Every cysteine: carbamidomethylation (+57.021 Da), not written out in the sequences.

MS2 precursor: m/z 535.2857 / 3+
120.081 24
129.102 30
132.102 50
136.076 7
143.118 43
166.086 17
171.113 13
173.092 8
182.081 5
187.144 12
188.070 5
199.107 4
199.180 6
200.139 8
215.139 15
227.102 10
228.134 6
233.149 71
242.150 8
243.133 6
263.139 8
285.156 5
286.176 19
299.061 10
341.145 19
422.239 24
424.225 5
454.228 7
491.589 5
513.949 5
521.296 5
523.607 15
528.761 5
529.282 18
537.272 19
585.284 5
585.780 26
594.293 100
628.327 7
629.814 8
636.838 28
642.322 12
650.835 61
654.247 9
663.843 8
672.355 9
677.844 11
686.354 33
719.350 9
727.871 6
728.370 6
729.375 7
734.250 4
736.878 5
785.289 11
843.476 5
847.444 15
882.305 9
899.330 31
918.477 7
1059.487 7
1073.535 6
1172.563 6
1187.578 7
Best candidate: KGIDRYNPENLATL (90%)
Modified residues: none | Chemical formula: C70H114N20O23 | Error: -0.8 ppm | Backbone bonds with an ion: 6 of 13 | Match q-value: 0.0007 | Protein's organism: Homo sapiens | Stretches of unproven order: K1-N7, P8-E9
Labelled peaks:
132.102  y1 +L
233.149  y2 +T
847.444  b7
424.225  b7²⁺
1073.535  b9 +PE
537.272  b9²⁺
1187.578  b10 +N
594.293  b10²⁺
650.835  b11²⁺ +L
686.354  b12²⁺ +A
736.878  b13²⁺ +T
215.139  y2-H2O
286.176  y3-H2O
729.375  y13-H2O²⁺
199.107  b4-NH3²⁺
528.761  b9-NH3²⁺
585.284  b10-H2O²⁺
585.780  b10-NH3²⁺
642.322  b11-NH3²⁺
677.844  b12-NH3²⁺
727.871  b13-H2O²⁺
728.370  b13-NH3²⁺
529.282  parent-H2O³⁺
143.118  internal-GI-CO
171.113  internal-GI
173.092  internal-AT
200.139  internal-NL-CO
227.102  internal-PE
228.134  internal-NL
341.145  internal-NPE
454.228  internal-PENL
136.076  imm(Y)

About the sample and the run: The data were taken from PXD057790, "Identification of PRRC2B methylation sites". Taxon: Homo sapiens. Recorded for this sample: strain: HEK 293T; extract: chymotrypsin digest. The protein sample was treated with chymotrypsin for digestion. Recorded with HCD fragmentation (instrument: Q Exactive).